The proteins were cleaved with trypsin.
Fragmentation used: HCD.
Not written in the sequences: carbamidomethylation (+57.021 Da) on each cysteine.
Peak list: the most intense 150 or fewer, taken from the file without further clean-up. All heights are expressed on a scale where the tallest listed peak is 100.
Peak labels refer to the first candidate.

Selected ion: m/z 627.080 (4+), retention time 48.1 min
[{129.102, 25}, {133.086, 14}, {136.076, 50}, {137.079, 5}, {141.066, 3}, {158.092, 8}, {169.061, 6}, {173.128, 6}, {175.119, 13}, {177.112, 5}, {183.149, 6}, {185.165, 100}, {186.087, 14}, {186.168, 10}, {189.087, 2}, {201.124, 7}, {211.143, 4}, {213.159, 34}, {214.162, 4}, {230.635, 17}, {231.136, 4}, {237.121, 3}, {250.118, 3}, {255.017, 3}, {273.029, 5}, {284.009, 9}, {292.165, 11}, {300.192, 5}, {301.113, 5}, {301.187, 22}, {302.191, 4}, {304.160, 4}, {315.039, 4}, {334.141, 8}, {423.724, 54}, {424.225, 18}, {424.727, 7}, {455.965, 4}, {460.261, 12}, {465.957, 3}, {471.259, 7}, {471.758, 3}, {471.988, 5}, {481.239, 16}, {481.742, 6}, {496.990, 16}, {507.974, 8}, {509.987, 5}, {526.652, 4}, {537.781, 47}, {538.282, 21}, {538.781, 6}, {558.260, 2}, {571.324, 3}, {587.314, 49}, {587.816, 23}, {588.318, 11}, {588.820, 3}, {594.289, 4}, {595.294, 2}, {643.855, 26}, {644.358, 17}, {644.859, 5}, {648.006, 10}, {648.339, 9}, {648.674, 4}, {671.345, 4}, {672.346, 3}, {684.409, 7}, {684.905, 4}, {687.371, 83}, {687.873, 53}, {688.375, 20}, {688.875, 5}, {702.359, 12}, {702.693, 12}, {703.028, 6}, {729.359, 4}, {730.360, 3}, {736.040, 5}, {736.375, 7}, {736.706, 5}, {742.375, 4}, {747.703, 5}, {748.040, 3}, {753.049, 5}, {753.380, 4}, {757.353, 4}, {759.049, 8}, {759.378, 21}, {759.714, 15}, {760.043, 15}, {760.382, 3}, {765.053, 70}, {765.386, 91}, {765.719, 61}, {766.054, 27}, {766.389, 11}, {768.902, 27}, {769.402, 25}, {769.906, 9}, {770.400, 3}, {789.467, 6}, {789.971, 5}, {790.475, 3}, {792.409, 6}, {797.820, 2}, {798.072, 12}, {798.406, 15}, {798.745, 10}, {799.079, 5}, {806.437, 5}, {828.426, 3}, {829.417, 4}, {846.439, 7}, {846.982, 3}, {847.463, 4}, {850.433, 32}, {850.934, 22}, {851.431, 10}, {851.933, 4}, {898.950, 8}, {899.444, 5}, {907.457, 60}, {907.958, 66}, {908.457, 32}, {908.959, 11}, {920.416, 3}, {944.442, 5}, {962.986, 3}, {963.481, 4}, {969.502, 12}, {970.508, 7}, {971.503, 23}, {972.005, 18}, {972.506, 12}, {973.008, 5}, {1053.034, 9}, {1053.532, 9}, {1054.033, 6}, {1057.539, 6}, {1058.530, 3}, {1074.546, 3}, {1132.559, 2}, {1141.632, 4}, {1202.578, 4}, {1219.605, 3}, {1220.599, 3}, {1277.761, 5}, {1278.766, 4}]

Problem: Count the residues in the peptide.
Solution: Its length is 21 residues.

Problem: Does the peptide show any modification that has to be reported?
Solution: No.

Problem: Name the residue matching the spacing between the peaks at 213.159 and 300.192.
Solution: The interval measures 87.033 and matches serine (S), residue mass 87.032.

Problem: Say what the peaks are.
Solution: 175.119 = y1 +R | 304.160 = y2 +E | 460.261 = y3 +R | 230.635 = y3^2 | 846.439 = y7 | 423.724 = y7^2 | 481.239 = y8^2 +D | 1074.546 = y9 +L | 537.781 = y9^2 | 587.314 = y10^2 +V | 643.855 = y11^2 +L | 687.371 = y12^2 +S | 768.902 = y13^2 +Y | 850.433 = y14^2 +Y | 907.457 = y15^2 +N | 971.503 = y16^2 +K | 648.006 = y16^3 | 1053.034 = y17^2 +Y | 702.359 = y17^3 | 736.040 = y18^3 +T | 765.053 = y19^3 +S | 798.072 = y20^3 +V | 213.159 = b2 +LV | 300.192 = b3 +S | 806.437 = b7 | 969.502 = b8 +Y | 1132.559 = b9 +Y | 1219.605 = b10 +S | 158.092 = y1-NH3 | 558.260 = y4-NH3 | 671.345 = y5-NH3 | 828.426 = y7-H2O | 829.417 = y7-NH3 | 944.442 = y8-NH3 | 898.950 = y15-NH3^2 | 962.986 = y16-NH3^2 | 1202.578 = b10-NH3 | 185.165 = a2 | 173.128 = internal SL-CO | 189.087 = internal ST | 201.124 = internal SL | 292.165 = internal YK | 136.076 = imm Y | 137.079 = imm Y 13C | 186.168 = a2 13C | 214.162 = b2 13C | 231.136 = y3^2 13C | 424.225 = y7^2 13C | 424.727 = y7^2 13C2 | 481.742 = y8^2 13C | 538.282 = y9^2 13C | 538.781 = y9^2 13C2 | 587.816 = y10^2 13C | 588.318 = y10^2 13C2 | 588.820 = y10^2 13C3 | 644.358 = y11^2 13C | 644.859 = y11^2 13C2 | 648.339 = y16^3 13C | 648.674 = y16^3 13C2 | 672.346 = y5-NH3 13C | 687.873 = y12^2 13C | 688.375 = y12^2 13C2 | 688.875 = y12^2 13C3 | 702.693 = y17^3 13C | 703.028 = y17^3 13C2 | 736.375 = y18^3 13C | 736.706 = y18^3 13C2 | 765.386 = y19^3 13C | 765.719 = y19^3 13C2 | 766.054 = y19^3 13C3 | 769.402 = y13^2 13C | 769.906 = y13^2 13C2 | 798.406 = y20^3 13C | 798.745 = y20^3 13C2 | 799.079 = y20^3 13C3 | 850.934 = y14^2 13C | 851.431 = y14^2 13C2 | 851.933 = y14^2 13C3 | 899.444 = y15-NH3^2 13C | 907.958 = y15^2 13C | 908.457 = y15^2 13C2 | 908.959 = y15^2 13C3 | 963.481 = y16-NH3^2 13C | 970.508 = b8 13C | 972.005 = y16^2 13C | 972.506 = y16^2 13C2 | 973.008 = y16^2 13C3 | 1053.532 = y17^2 13C | 1054.033 = y17^2 13C2 | 1220.599 = b10 13C

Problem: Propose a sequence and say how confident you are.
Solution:
- LVSTYKNYYSLVLDSALDRER - 99%